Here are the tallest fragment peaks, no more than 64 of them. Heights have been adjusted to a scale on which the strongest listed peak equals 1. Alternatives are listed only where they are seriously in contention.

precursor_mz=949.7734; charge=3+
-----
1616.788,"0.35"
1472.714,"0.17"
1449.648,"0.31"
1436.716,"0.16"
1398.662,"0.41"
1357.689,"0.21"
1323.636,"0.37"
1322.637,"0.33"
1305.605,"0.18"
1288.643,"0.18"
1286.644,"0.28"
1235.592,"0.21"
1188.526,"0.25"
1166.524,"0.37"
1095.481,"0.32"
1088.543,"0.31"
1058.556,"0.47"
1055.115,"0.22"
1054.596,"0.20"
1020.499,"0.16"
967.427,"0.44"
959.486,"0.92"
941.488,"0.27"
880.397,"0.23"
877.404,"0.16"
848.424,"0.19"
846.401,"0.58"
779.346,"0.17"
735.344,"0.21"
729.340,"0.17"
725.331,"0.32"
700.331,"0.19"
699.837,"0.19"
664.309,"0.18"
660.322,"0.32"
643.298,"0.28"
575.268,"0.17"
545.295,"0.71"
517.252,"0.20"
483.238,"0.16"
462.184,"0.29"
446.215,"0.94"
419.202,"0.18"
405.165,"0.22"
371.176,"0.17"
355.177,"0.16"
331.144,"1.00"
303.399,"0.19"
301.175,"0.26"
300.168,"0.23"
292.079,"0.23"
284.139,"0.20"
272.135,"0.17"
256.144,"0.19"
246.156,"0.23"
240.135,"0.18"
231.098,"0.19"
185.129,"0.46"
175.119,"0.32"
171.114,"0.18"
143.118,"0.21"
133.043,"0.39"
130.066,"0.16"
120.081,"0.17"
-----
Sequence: C(pyrocam)ILTWHHQEPLPWAQSTGNQMSSR (long shot)
Precursor neutral mass: 2846.298 Da
Fragment matches:
y1: 175.119
b10(2+): 643.298
b11(2+): 699.837
y13(2+): 725.331
y7: 779.346
y8: 880.397
y9: 967.427
y10: 1095.481
y11: 1166.524
b9: 1188.526
b11: 1398.662
y13: 1449.648

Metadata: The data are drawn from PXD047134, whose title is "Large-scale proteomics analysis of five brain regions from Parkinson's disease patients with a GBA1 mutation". Taxonomy: Homo sapiens. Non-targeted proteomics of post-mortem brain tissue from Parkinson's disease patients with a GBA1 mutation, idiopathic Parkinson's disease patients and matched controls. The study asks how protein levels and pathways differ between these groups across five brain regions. Recorded for this sample: material: brain tissue; clinical group: idiopathic Parkinson's disease. Proteins were cut into peptides with trypsin. MS/MS on Q Exactive HF, fragmentation by HCD.